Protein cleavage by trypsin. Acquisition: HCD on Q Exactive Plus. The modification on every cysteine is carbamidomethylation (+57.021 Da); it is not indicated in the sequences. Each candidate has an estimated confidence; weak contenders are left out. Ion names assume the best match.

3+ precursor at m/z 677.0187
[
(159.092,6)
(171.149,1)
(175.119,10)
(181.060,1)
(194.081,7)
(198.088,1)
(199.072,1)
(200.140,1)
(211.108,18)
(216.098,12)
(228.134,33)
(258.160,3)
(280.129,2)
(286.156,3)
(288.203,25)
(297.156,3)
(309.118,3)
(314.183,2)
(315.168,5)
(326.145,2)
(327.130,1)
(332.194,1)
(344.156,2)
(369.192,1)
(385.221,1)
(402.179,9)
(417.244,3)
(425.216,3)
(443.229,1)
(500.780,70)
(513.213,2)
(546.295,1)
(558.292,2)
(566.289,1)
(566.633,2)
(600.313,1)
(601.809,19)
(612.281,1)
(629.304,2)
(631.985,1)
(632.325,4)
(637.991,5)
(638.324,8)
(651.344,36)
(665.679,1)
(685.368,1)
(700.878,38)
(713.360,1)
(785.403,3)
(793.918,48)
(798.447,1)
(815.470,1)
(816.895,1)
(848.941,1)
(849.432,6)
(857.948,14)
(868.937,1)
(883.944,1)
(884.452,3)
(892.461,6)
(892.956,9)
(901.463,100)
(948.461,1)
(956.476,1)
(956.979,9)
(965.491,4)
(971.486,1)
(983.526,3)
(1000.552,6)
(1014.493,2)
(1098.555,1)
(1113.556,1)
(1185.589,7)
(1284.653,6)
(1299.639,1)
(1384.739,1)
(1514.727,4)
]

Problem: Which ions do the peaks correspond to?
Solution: y1 = 175.119; y2 = 288.203; y3 = 417.244; y6 = 815.470; y8 = 1000.552; y8^2 = 500.780; y9^2 = 558.292; y10^2 = 601.809; y11^2 = 651.344; y12^2 = 700.878; y13^2 = 793.918; y14^2 = 857.948; y15^2 = 901.463; y16^2 = 965.491; b2 = 228.134; b3 = 315.168; b4 = 443.229; b5 = 629.304; y5-17 = 685.368; y6-17 = 798.447; y8-17 = 983.526; y9-17 = 1098.555; y10-17 = 1185.589; y11-17 = 1284.653; y13-17^2 = 785.403; y14-18^2 = 848.941; y14-17^2 = 849.432; y15-18^2 = 892.461; y15-17^2 = 892.956; y16-17^2 = 956.979; b2-17 = 211.108; b3-18 = 297.156; b4-18 = 425.216; b5-17 = 612.281; a2 = 200.140; int QS-18 = 198.088; int QS = 216.098; int WV-28 = 258.160; int WV = 286.156; int QSQ-18 = 326.145; int QSQ = 344.156; int WVV = 385.221; int SQW = 402.179; imm W = 159.092

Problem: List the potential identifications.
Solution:
#1 VQSQWVVSDGQLREELR, probability 0.99

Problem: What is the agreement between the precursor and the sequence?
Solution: Computed m/z 677.0202, giving -2.3 ppm error.

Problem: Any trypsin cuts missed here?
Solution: 1, on the C-terminal side of R13.

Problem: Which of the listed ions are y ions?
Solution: y1, y2, y3, y6, y8, y9, y10, y11, y12, y13, y14, y15 and y16.